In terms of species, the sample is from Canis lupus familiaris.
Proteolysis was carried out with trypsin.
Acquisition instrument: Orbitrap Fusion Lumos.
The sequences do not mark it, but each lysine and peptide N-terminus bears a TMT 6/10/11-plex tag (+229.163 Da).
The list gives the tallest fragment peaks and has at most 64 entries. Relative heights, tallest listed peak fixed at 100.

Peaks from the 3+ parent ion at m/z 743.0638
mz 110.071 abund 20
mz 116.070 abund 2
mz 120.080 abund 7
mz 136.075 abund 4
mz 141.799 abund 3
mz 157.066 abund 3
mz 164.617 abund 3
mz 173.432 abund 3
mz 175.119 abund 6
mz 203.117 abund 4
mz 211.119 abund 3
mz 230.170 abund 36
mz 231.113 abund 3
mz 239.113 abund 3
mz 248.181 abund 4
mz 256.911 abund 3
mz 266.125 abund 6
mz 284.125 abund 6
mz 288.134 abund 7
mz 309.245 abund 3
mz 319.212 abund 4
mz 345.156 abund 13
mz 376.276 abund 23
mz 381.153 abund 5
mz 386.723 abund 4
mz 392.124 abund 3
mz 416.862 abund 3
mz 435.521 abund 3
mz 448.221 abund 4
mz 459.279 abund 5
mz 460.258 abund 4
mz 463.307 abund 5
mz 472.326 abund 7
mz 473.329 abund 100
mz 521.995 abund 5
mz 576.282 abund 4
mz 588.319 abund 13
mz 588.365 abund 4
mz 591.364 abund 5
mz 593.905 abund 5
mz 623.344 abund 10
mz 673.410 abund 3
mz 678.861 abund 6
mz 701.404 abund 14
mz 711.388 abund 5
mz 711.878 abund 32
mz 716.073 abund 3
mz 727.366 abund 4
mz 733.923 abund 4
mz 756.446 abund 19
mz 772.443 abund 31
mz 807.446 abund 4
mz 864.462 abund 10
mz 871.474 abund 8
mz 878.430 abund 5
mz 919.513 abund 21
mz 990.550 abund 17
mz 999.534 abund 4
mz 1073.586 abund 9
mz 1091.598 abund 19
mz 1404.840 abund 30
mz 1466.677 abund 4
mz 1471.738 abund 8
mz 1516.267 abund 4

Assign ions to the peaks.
{"immonium H": 110.071, "immonium F": 120.080, "int(TH-CO)": 211.119, "intact tag": 230.170, "int(TH)": 239.113, "int(HQ)": 266.125, "int(DPA)": 284.125, "y1": 376.276, "int(HQD)": 381.153, "b2": 459.279, "y2": 473.329, "b3": 588.319, "a4": 673.410, "b10²⁺": 678.861, "b4": 701.404, "b11-H2O²⁺": 727.366, "y5": 756.446, "b5": 772.443, "y6": 871.474, "b6": 919.513, "b7": 990.550, "y7": 999.534, "b8-H2O": 1073.586, "b8": 1091.598, "b11": 1471.738}

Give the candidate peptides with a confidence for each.
TQELAFATHQDPADPK
Probability: 99%

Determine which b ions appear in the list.
b2, b3, b4, b5, b6, b7, b8, b10 and b11.